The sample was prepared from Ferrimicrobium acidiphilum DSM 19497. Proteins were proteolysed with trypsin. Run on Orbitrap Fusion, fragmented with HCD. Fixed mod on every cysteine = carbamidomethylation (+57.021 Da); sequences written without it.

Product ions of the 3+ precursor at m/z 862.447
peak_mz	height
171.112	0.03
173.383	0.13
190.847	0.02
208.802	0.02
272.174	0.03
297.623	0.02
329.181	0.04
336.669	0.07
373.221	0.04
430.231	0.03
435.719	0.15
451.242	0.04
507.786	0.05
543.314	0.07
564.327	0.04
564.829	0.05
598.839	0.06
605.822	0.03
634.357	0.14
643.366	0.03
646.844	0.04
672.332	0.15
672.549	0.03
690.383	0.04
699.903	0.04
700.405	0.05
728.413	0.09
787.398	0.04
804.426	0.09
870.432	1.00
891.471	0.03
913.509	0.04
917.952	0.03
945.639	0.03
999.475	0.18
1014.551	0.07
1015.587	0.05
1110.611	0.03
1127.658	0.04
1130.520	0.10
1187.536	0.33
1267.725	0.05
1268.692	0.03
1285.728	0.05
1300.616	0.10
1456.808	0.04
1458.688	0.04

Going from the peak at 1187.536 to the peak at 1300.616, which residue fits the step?
The spacing comes out at 113.080. That corresponds to leucine or isoleucine (L/I), residue mass 113.084.

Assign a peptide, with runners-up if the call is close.
LTTNIFNPLISALGMEPTPSDTPR [99%]

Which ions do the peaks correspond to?
870.432 is y(8) | 1187.536 is y(11) | 999.475 is y(9) | 435.719 is y(8)^2+ | 672.332 is y(6) | 1130.520 is y(10) | 1300.616 is y(12) | 804.426 is b(7) | 336.669 is y(6)^2+ | 1014.551 is b(9) | 543.314 is b(5) | 1285.728 is b(12) | 1127.658 is b(10) | 1458.688 is y(14) | 690.383 is b(6) | 329.181 is internal TNI | 373.221 is y(3) | 787.398 is b(7)-NH3 | 1110.611 is b(10)-NH3 | 1268.692 is b(12)-NH3 | 891.471 is y(17)^2+ | 430.231 is b(4) | 272.174 is y(2) | 171.112 is internal LG

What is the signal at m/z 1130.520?
The peak at m/z 1130.520 is y(10): the last 10 residues (MEPTPSDTPR), charge 1+.

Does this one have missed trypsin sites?
No missed cleavages.

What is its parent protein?
Aminopeptidase (pepN, A0A0D8FXE1), residues 615 to 638.